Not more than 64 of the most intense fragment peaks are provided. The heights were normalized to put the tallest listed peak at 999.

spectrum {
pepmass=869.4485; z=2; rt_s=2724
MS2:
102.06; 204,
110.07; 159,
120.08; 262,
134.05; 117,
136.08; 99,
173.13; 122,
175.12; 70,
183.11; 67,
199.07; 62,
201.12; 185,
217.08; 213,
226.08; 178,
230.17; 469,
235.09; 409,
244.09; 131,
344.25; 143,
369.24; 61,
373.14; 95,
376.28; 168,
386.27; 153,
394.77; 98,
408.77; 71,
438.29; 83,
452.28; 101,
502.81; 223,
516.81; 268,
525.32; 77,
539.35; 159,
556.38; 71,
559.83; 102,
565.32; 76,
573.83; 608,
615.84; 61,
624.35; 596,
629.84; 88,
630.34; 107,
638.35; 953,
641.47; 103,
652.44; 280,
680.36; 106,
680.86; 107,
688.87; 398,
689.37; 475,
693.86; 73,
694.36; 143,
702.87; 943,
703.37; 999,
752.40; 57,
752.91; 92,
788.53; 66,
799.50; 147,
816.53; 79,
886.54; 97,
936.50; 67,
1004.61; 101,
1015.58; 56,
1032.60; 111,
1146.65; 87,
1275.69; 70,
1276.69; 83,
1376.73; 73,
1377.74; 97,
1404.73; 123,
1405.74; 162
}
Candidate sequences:
1. (tmt)-RIGIFSENEEVTD (confident)
Mods: a TMT 6/10/11-plex tag on the N-terminus | Monoisotopic mass: 1736.8784 Da | Matched intensity: 73% | Backbone bonds with an ion: 10 of 12 | Source protein: Sarcoplasmic/endoplasmic reticulum calcium ATPase 1 (Atp2a1, Q8R429) | Neutral mass: 1736.882 Da | Specificity: one end was not made by the enzyme
Explained peaks:
* 134.05 = y1 +D
* 235.09 = y2 +T
* 386.27 = b1 +(tmt)-R
* 556.38 = b3 +IG
* 816.53 = b5 +IF
* 452.28 = b6++ +S
* 1032.60 = b7 +E
* 516.81 = b7++
* 1146.65 = b8 +N
* 573.83 = b8++
* 1275.69 = b9 +E
* 638.35 = b9++
* 1404.73 = b10 +E
* 702.87 = b10++
* 752.40 = b11++ +V
* 217.08 = y2-H2O
* 539.35 = b3-NH3
* 652.44 = b4-NH3
* 799.50 = b5-NH3
* 886.54 = b6-NH3
* 1015.58 = b7-NH3
* 565.32 = b8-NH3++
* 629.84 = b9-NH3++
* 693.86 = b10-H2O++
* 694.36 = b10-NH3++
* 788.53 = a5
* 1004.61 = a7
* 1376.73 = a10
* 173.13 = int. VT-CO
* 183.11 = int. VT-H2O
* 201.12 = int. VT
* 226.08 = int. EN-H2O
* 244.09 = int. EN
* 373.14 = int. ENE
* 102.06 = imm E
* 120.08 = imm F
* 230.17 = intact tag
* 630.34 = b9-NH3++ 13C
* 703.37 = b10++ 13C
* 752.91 = b11++ 13C
* 1276.69 = b9 13C
* 1377.74 = a10 13C
* 1405.74 = b10 13C

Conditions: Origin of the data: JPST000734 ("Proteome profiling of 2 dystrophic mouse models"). Sample organism: Mus musculus. Recorded for this sample: strain: C57BL/6 background; material: tibialis anterior muscle; health: mixed: healthy and Duchenne muscular dystrophy models; multiplexed genotypes: wild type, mdx, mdx52 (3 mice each); fraction: IEF fraction 47. Protease: trypsin. Measured on Q Exactive (HCD).